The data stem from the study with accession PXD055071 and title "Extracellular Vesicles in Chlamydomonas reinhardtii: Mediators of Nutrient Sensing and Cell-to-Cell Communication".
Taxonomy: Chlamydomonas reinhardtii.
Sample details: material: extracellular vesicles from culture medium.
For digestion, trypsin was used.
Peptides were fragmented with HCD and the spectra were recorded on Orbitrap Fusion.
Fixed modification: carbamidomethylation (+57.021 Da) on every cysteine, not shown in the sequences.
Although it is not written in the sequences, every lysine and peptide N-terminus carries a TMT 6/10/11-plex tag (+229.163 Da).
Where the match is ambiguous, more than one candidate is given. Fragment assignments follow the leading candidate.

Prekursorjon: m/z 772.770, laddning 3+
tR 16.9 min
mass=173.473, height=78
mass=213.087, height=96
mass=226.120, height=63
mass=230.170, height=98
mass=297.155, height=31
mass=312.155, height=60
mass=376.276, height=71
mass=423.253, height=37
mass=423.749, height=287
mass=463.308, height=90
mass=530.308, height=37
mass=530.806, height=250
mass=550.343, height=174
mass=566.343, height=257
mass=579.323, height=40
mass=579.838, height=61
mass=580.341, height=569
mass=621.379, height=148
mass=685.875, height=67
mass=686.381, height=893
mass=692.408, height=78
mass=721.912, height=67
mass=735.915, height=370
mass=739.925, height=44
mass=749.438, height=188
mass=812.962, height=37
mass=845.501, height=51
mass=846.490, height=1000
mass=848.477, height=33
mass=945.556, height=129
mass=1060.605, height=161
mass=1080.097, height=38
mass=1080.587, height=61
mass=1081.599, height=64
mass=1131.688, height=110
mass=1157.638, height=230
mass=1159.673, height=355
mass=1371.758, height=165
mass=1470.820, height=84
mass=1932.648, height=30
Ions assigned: 376.28 = y1 +K, 463.31 = y2 +S, 550.34 = y3 +S, 621.38 = y4 +A, 692.41 = y5 +A, 749.44 = y6 +G, 846.49 = y7 +P, 423.75 = y7++, 945.56 = y8 +V, 1157.64 = y10 +PD, 579.32 = y10++, 1060.61 = b6, 530.81 = b6++, 1159.67 = b7 +V, 580.34 = b7++, 1371.76 = b9 +PD, 686.38 = b9++, 1470.82 = b10 +V, 735.92 = b10++, 848.48 = b13++ +PGA, 213.09 = internal PD, 226.12 = internal PGA, 297.16 = internal PGAA, 312.16 = internal VPD, 230.17 = whole tag
Putative peptide: EKEASGVPDVPGAASSK
Est. probability: 99%
Modified residues: only the fixed ones; Elemental formula: C92[13C]12H173N22[15N]3O33; Calculated monoisotopic mass: 2315.2941 Da; Cleavages seen: 10 of 16; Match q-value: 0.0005; Observed mass: 2315.288 Da